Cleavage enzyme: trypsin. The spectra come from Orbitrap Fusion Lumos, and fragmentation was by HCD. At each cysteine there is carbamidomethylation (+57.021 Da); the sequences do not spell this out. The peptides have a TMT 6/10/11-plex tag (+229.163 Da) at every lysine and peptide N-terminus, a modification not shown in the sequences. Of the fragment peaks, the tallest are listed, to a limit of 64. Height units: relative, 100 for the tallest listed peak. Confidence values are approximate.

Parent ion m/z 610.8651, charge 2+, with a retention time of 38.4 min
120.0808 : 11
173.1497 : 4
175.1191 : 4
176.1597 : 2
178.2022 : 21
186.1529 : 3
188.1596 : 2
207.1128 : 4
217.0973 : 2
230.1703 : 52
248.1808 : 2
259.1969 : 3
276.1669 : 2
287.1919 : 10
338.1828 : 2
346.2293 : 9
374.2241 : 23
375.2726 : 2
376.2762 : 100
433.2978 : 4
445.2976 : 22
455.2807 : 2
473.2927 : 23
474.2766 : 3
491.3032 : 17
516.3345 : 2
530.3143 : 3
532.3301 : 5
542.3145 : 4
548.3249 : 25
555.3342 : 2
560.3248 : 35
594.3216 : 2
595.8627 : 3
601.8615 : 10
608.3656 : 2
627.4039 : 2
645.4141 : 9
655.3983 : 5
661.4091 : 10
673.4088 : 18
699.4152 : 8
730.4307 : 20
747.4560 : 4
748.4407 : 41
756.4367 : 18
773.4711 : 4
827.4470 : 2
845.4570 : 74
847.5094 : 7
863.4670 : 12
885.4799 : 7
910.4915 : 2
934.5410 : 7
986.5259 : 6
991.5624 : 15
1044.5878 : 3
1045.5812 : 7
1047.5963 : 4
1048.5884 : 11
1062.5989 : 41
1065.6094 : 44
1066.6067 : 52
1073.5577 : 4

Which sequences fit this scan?
GSVSLGN[Deamidated]K, 99%

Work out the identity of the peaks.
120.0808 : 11 unknown
173.1497 : 4 unknown
175.1191 : 4 unknown
176.1597 : 2 unknown
178.2022 : 21 unknown
186.1529 : 3 unknown
188.1596 : 2 unknown
207.1128 : 4 unknown
217.0973 : 2 unknown
230.1703 : 52 cleaved tag
248.1808 : 2 unknown
259.1969 : 3 a1
276.1669 : 2 unknown
287.1919 : 10 b1
338.1828 : 2 unknown
346.2293 : 9 a2
374.2241 : 23 b2
375.2726 : 2 unknown
376.2762 : 100 y1
433.2978 : 4 unknown
445.2976 : 22 a3
455.2807 : 2 b3-H2O
473.2927 : 23 b3
474.2766 : 3 y2-NH3
491.3032 : 17 y2
516.3345 : 2 unknown
530.3143 : 3 y3-H2O
532.3301 : 5 a4
542.3145 : 4 b4-H2O
548.3249 : 25 y3
555.3342 : 2 unknown
560.3248 : 35 b4
594.3216 : 2 unknown
595.8627 : 3 unknown
601.8615 : 10 parent-H2O 2+
608.3656 : 2 unknown
627.4039 : 2 unknown
645.4141 : 9 a5
655.3983 : 5 b5-H2O
661.4091 : 10 y4
673.4088 : 18 b5
699.4152 : 8 unknown
730.4307 : 20 b6
747.4560 : 4 unknown
748.4407 : 41 y5
756.4367 : 18 unknown
773.4711 : 4 unknown
827.4470 : 2 b7-H2O
845.4570 : 74 b7
847.5094 : 7 y6
863.4670 : 12 unknown
885.4799 : 7 unknown
910.4915 : 2 unknown
934.5410 : 7 y7
986.5259 : 6 unknown
991.5624 : 15 unknown
1044.5878 : 3 unknown
1045.5812 : 7 unknown
1047.5963 : 4 unknown
1048.5884 : 11 unknown
1062.5989 : 41 unknown
1065.6094 : 44 unknown
1066.6067 : 52 unknown
1073.5577 : 4 unknown

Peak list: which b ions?
b1, b2, b3, b4, b5, b6 and b7.

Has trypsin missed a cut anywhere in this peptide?
No, none.